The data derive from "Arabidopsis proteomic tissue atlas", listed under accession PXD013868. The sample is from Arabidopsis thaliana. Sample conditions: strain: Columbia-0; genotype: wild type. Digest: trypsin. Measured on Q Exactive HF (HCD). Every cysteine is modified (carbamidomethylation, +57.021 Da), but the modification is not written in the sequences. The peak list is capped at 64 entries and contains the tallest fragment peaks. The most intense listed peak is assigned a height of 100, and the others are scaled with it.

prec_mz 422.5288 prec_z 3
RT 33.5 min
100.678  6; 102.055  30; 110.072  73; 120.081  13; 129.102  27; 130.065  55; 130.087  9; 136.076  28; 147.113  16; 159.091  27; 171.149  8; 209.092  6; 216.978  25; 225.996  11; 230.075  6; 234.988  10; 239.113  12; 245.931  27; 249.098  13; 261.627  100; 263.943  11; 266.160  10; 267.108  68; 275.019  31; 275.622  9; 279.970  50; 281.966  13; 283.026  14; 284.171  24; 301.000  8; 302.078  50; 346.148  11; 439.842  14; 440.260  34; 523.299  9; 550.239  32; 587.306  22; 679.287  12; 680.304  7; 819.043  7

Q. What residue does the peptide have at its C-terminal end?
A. Lysine (K)

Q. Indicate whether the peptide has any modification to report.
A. Yes, the peptide bears oxidation on M6.

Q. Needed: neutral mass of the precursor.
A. The value is 1264.565 Da, the product of (m/z − 1.00728) and 3.

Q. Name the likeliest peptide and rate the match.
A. HEPWEM(+15.99)GVHK
Confidence: confident

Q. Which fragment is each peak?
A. imm(E) 102.055, imm(H) 110.072, y(1)-H2O 129.102, y(1)-NH3 130.087, y(1) 147.113, imm(W) 159.091, a(2) 239.113, b(2)-H2O 249.098, y(2)-H2O 266.160, b(2) 267.108, b(4)(2+) 275.622, y(2) 284.171, b(3)-H2O 346.148, y(4) 440.260, y(5)-CH4SO 523.299, b(4) 550.239, y(5) 587.306, b(5) 679.287

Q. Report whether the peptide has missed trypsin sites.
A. There are none.

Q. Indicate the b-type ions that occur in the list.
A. b2, b4 and b5.